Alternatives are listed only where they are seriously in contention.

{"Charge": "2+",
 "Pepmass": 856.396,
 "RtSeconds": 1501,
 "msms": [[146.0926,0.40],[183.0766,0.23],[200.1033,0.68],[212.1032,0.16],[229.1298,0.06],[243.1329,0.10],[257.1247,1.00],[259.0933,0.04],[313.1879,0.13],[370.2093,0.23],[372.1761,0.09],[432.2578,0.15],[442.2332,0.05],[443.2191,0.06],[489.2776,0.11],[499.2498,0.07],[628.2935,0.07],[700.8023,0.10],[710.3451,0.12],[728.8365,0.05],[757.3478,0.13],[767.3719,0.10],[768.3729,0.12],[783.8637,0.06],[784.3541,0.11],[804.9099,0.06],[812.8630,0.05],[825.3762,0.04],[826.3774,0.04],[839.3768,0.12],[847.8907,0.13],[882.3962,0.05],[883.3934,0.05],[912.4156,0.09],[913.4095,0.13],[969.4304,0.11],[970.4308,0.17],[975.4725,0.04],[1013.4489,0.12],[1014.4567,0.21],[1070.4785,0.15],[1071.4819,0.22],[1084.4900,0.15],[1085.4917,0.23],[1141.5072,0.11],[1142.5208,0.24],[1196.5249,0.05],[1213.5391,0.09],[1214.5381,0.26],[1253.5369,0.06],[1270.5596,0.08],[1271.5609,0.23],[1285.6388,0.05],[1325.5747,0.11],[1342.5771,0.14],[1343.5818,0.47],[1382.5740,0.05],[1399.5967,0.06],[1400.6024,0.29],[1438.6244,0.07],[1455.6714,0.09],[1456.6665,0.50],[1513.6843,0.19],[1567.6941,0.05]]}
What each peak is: 432.2578 -> y3, 710.3451 -> y5, 825.3762 -> y6, 912.4156 -> y7, 1013.4489 -> y8, 1084.4900 -> y9, 1270.5596 -> y10, 1399.5967 -> y11, 200.1033 -> b2, 313.1879 -> b3, 442.2332 -> b4, 628.2935 -> b5, 1253.5369 -> y10-NH3, 1382.5740 -> y11-NH3, 183.0766 -> b2-NH3, 847.8907 -> p-NH3^2+, 826.3774 -> y6 isotope
Putative IDs:
#1 AQIEE[+57.0215]ATSDYDREK	less likely
#2 AQIE[+57.0215]EATSDYDREK	less likely
#3 [+57.0215]-AQIEEATSDYDREK	less likely
The site of the modification is ambiguous.
Neutral mass: 1710.777 Da

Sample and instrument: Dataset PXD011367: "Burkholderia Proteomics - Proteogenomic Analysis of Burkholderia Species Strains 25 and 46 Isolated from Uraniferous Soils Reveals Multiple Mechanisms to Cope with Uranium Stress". The sample under study is from Burkholderia sp. H5.7(2011). The digesting enzyme was trypsin. Spectrometer: Q Exactive.